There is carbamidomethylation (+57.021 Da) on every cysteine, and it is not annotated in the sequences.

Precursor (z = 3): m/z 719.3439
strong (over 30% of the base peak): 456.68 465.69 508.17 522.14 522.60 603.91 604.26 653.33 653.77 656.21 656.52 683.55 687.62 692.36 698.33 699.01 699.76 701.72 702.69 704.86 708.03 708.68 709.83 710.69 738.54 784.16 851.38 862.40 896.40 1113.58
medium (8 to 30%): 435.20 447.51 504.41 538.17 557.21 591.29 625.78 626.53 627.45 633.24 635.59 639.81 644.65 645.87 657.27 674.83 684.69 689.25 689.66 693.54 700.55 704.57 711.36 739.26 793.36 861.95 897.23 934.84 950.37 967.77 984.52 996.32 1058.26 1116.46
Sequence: STTNHDHHIYVLM[Oxidation]GVSGSGK
Estimated confidence: 99%
Mods: oxidation on M13
Mass error: -0.8 ppm
Share of listed intensity explained: 25%
Bond coverage: 10 of 19
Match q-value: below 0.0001
Source protein: Thermoresistant gluconokinase (gntK, P46859)
Protein positions: 2-21
Precursor neutral mass: 2155.010 Da
Order not shown by the fragments: S1-T2, T3-D6, G14-V15, S16-K20
Annotated peaks: 435.20 -> y5, 465.69 -> b8^2, 522.60 -> b9^2 or b13^3, 557.21 -> y11^2, 591.29 -> y7, 604.26 -> b10^2, 653.77 -> b11^2, 656.21 -> b6, 709.83 -> b12^2, 738.54 -> y8, 793.36 -> b7, 851.38 -> y9, 950.37 -> y10, 984.52 -> y18^2, 1113.58 -> y11

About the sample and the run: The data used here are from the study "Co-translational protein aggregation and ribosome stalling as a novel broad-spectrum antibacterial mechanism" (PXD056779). Sample: Escherichia coli. Sample details: material: cells. The proteins had been digested by trypsin. Spectra from LTQ Orbitrap Elite. The fragment scans are low resolution (about ±0.5 m/z).